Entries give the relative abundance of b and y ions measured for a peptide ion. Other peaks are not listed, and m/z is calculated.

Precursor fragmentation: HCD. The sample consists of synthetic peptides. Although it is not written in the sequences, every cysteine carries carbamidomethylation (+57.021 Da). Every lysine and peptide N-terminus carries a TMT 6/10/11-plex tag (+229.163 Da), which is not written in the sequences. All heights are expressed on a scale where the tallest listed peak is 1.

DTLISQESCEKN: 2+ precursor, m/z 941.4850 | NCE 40
-----
345.197|0.95 b1+
446.245|1.00 b2+
490.319|0.21 y2+
559.329|0.83 b3+
619.361|0.07 y3+
672.413|0.33 b4+
759.445|0.11 b5+
779.392|0.05 y4+
866.424|0.09 y5+
875.458|0.02 b11++
887.504|0.06 b6+
995.467|0.04 y6+
1016.546|0.07 b7+
1103.578|0.03 b8+
1123.525|0.02 y7+
1210.557|0.09 y8+
1263.609|0.01 b9+
1323.641|0.02 y9+
1392.651|0.02 b10+
1537.773|0.01 y11+
-----

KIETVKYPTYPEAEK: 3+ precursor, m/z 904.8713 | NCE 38
-----
376.276|0.46 y1+
401.729|0.05 y5++
415.281|0.05 b3++
465.805|0.02 b4++
483.261|0.02 y6++
505.318|0.20 y2+
515.339|0.03 b5++
576.355|0.34 y3+
587.428|0.31 b1+
693.968|0.75 b6++
700.512|0.11 b2+
705.398|0.08 y4+
775.500|0.48 b7++
802.451|1.00 y5+
824.026|0.04 b8++
829.555|0.17 b3+
842.472|0.04 y10++
874.550|0.20 b9++
930.602|0.17 b4+
956.082|0.13 b10++
965.514|0.19 y6+
1007.051|0.02 y13++
1029.671|0.16 b5+
1063.593|0.03 y14++
1066.562|0.08 y7+
1069.129|0.05 b12++
1104.648|0.01 b13++
1163.615|0.46 y8+
1169.169|0.03 b14++
1326.678|0.10 y9+
1386.929|0.10 b6+
1549.992|0.03 b7+
-----

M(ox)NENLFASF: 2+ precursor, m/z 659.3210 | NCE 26
-----
166.086|0.17 y1+
253.118|0.36 y2+
324.155|0.05 y3+
620.291|0.04 b3+
734.334|0.31 b4+
847.418|1.00 b5+
994.487|0.45 b6+
1065.524|0.42 b7+
1152.556|0.04 b8+
-----

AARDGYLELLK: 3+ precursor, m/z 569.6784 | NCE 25
-----
245.184|0.06 y2++
264.676|0.10 b3++
301.207|0.05 b1+
301.726|0.07 y3++
322.190|0.58 b4++
350.701|0.08 b5++
376.276|0.96 y1+
422.789|0.03 y5++
432.232|0.10 b6++
488.774|0.26 b7++
489.360|0.83 y2+
553.296|1.00 b8++
602.444|0.69 y3+
609.838|0.58 b9++
666.380|0.40 b10++
703.914|0.07 y10++
731.486|0.23 y4+
844.570|0.08 y5+
1064.655|0.14 y7+
1105.584|0.05 b8+
-----

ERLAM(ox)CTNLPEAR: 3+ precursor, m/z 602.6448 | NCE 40
-----
175.119|0.46 y1+
236.629|0.09 y4++
246.156|1.00 y2+
258.161|0.15 b2++
314.703|0.02 b3++
350.221|0.05 b4++
359.213|0.05 b1+
375.199|0.06 y3+
423.739|0.02 b5++
472.251|0.57 y4+
503.754|0.02 b6++
515.314|0.02 b2+
554.278|0.03 b7++
585.336|0.15 y5+
611.299|0.16 b8++
667.842|0.06 b9++
699.378|0.21 y6+
780.889|0.01 b11++
800.426|0.21 y7+
960.457|0.11 y8+
1221.592|0.03 b8+
-----